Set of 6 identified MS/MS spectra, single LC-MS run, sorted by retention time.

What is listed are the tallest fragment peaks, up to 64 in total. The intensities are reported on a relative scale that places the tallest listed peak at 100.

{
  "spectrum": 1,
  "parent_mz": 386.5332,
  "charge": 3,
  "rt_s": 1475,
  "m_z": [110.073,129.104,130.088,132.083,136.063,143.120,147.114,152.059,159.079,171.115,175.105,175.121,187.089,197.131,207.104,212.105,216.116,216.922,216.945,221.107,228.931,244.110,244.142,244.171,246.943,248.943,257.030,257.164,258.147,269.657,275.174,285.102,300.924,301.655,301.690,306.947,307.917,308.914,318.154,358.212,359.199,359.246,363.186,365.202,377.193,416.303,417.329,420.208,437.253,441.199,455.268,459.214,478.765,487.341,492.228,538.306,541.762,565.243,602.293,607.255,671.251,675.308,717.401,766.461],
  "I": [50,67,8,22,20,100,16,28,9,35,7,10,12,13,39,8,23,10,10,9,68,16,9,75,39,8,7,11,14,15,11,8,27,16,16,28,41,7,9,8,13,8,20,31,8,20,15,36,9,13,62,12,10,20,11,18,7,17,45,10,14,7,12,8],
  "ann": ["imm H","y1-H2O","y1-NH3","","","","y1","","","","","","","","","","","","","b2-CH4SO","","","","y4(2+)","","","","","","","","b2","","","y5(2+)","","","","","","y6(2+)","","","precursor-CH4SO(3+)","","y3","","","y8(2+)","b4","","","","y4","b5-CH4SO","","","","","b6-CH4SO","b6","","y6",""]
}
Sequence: HM[Oxidation]GVDDALRK
Match confidence: 99%
Calculated monoisotopic mass: 1156.5659 Da; Error: +10.2 ppm; Matched intensity: 30%; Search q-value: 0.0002; Residues whose order the peaks leave open: H1-M2, G3-V4, L8-R9

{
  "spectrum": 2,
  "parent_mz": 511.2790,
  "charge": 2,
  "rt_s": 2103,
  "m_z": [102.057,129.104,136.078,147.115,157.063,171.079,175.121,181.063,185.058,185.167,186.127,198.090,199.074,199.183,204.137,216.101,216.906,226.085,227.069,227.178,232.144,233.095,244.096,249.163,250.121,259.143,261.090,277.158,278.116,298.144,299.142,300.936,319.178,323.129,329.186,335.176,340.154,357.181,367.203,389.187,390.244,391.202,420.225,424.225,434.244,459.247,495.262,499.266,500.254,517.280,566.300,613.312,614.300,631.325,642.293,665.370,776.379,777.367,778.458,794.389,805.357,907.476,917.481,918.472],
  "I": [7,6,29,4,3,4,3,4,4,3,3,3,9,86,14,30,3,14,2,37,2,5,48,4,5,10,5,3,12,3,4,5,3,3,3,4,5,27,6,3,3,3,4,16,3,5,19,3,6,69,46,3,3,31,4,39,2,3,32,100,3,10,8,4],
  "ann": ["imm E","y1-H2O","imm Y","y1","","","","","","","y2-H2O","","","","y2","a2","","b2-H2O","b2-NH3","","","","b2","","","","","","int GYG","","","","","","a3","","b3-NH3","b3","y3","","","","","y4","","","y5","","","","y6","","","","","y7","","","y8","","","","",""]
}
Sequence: NELVAAGYGK
Match confidence: 90%
Calculated monoisotopic mass: 1020.5240 Da; Error: +19.0 ppm; Matched intensity: 43%; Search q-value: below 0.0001; Residues whose order the peaks leave open: N1-E2
Probable co-eluting peptide: IIYNPTSGR/2 at m/z 510.78, with y1 175.121, b2 227.178, y2 232.144, y3 319.178, b3 390.244, y4 420.225, y5 517.280, y6 631.325, y7 794.389, y8 907.476

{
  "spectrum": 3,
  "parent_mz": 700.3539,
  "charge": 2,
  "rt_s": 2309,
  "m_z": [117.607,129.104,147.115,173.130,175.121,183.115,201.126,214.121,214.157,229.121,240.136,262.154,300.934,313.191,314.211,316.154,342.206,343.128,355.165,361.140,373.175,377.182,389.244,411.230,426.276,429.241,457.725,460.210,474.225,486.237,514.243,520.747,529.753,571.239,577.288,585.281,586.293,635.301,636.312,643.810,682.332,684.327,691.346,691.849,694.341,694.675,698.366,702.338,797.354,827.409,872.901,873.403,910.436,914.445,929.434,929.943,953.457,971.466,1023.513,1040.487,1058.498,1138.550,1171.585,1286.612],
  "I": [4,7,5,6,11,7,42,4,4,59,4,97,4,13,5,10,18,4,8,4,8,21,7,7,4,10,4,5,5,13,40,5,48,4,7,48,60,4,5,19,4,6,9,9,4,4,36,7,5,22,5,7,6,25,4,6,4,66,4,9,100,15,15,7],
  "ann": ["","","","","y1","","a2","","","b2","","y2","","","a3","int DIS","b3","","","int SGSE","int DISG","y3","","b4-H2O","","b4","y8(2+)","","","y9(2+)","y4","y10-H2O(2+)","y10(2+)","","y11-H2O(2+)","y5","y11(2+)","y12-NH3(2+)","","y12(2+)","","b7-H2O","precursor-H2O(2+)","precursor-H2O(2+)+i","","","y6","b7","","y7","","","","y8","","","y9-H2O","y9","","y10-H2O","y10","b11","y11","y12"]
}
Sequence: LDISGSELAHDSR
Match confidence: 99%
Calculated monoisotopic mass: 1398.6739 Da; Error: +13.8 ppm; Matched intensity: 86%; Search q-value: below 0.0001; Residues whose order the peaks leave open: none

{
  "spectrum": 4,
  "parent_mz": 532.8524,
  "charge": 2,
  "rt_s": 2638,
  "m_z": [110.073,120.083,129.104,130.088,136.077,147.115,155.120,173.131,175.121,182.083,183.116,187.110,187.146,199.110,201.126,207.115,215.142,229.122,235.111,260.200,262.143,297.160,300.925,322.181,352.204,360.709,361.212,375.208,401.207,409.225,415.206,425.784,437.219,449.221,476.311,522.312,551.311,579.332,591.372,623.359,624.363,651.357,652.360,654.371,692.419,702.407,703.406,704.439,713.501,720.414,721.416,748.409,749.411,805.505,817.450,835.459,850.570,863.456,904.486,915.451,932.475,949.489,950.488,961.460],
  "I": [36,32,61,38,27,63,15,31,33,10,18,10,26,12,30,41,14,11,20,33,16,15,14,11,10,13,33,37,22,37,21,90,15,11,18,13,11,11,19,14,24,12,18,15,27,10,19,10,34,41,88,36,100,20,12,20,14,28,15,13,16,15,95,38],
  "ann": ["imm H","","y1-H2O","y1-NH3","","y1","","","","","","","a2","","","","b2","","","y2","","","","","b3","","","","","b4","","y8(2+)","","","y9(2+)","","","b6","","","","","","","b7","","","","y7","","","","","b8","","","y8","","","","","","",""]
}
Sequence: LTHGGLLIIK
Match confidence: 99%
Calculated monoisotopic mass: 1063.6754 Da; Error: +14.0 ppm; Matched intensity: 31%; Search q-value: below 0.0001; Residues whose order the peaks leave open: G5-L6

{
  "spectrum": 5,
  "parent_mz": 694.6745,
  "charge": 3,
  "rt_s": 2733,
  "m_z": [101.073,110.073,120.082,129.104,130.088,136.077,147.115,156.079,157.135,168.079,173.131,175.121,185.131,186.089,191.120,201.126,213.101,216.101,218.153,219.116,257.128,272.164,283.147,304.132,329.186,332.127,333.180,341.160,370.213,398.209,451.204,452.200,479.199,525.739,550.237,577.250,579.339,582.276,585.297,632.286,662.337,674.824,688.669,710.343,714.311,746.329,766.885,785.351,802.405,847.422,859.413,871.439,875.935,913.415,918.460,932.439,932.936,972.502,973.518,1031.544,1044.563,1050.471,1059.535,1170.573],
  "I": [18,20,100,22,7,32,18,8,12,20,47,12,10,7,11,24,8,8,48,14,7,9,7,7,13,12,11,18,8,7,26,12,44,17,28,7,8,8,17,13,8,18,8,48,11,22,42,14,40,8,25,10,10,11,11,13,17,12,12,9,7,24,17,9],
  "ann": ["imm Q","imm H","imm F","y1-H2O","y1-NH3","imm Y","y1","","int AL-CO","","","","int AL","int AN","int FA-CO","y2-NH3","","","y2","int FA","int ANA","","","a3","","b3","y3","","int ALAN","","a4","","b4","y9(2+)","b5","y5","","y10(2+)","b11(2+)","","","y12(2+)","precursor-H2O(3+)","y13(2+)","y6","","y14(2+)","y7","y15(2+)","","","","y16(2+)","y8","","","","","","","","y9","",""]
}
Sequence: [Gln->pyro-Glu]-QGYFALANAIHQAHEDDAK
Match confidence: 90%
Calculated monoisotopic mass: 2080.9603 Da; Error: +19.9 ppm; Matched intensity: 67%; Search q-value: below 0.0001; Residues whose order the peaks leave open: Q1-Y3, N8-A9, E15-D16

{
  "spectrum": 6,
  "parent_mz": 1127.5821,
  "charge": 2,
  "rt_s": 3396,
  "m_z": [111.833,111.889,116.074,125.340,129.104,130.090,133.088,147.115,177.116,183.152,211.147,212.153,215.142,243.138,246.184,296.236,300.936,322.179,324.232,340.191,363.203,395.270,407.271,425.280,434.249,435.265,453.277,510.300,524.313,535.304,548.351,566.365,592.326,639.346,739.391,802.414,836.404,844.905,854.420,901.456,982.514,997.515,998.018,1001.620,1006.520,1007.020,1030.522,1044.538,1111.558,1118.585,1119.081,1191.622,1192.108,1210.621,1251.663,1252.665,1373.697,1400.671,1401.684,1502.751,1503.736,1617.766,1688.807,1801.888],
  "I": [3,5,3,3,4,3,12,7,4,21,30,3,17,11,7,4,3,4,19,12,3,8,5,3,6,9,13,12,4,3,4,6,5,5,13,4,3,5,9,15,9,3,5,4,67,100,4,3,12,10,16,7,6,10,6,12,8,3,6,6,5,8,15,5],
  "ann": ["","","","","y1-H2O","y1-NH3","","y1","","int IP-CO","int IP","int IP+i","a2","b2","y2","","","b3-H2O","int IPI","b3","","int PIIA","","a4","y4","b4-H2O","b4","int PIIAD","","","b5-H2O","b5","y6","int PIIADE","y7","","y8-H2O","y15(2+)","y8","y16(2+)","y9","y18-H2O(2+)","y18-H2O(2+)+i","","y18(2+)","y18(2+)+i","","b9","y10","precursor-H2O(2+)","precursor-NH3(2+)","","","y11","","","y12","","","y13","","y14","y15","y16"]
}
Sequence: EIPIIADEYVEKDFGTGMVK
Match confidence: 99%
Calculated monoisotopic mass: 2253.1239 Da; Error: +11.4 ppm; Matched intensity: 83%; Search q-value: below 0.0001; Residues whose order the peaks leave open: E1-I2, G15-T16, G17-M18

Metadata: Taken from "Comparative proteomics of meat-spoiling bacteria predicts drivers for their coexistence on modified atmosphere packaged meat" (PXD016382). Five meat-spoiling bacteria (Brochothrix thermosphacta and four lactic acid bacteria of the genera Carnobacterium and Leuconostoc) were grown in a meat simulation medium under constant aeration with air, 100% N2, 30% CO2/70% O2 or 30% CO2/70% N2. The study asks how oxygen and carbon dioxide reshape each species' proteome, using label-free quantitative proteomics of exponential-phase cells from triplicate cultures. Conditions of this sample: material: bacterial cells; medium: meat simulation medium; time: exponential growth phase. Cleavage enzyme: trypsin. Precursors were fragmented using HCD; instrument: Q Exactive HF-X.